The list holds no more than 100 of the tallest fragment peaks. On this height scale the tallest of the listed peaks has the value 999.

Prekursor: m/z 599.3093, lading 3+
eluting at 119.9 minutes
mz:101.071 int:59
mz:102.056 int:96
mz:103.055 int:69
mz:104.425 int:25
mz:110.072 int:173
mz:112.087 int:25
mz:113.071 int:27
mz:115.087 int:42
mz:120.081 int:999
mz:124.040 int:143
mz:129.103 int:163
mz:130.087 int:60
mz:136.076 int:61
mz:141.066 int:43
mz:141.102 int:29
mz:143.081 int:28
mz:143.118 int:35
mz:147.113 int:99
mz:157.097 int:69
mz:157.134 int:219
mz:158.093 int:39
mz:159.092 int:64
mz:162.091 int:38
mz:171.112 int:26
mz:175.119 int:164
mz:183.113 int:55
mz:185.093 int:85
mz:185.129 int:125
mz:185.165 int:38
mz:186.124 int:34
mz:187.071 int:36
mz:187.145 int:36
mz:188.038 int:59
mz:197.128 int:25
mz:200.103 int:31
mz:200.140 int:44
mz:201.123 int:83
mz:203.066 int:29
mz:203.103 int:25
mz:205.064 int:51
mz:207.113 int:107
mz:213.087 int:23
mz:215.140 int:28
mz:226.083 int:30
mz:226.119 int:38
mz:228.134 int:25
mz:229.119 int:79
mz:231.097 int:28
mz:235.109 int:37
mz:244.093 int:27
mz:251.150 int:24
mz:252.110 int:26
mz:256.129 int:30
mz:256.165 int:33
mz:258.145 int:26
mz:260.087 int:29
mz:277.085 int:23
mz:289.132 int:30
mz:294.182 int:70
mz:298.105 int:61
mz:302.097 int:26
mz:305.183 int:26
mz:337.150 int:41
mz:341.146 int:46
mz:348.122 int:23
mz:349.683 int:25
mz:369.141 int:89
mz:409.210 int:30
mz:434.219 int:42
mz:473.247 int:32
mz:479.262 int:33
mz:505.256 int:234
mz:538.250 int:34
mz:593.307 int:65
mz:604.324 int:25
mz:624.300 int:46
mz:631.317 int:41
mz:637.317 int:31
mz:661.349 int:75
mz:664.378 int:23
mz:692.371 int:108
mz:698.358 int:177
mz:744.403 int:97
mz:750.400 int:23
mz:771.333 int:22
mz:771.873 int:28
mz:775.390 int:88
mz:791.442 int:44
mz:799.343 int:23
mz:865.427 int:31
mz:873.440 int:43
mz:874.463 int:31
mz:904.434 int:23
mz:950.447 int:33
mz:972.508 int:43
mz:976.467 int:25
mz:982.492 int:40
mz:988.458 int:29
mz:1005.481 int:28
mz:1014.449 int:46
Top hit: VELHNVVTENGVAQMR (confidence 99%)
Elemental formula: C75H126N24O25S
Precursor error: +0.8 ppm
Explained intensity: 25%
Cleavages seen: 12 of 15
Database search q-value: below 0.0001
Organism: Bordetella bronchiseptica
Precursor neutral mass: 1794.906 Da
Residues whose order the peaks leave open: V1-E2, L3-H4, Q14-M15
Explained peaks: 505.26 [y4], 110.07 [imm. H], 175.12 [y1], 692.37 [b6], 102.06 [imm. E], 775.39 [y7], 201.12 [a2], 229.12 [b2], 661.35 [y6], 593.31 [b5], 101.07 [imm. Q], 791.44 [b7], 434.22 [y3], 158.09 [y1-NH3], 479.26 [b4], 289.13 [y2-NH3], 988.46 [y9-NH3], 1005.48 [y9], 604.32 [y5], 112.09 [imm. R-NH3], 228.13 [int GVA], 904.43 [y8], 664.38 [a6]

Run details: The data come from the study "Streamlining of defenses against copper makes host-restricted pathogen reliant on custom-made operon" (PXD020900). The biological material was derived from Bordetella bronchiseptica. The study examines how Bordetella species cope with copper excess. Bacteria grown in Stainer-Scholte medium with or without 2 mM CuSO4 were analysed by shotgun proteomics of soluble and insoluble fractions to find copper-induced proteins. Experimental condition: material: cells; medium: Stainer-Scholte medium. The protein sample was treated with trypsin for digestion. Which instrument? Q Exactive.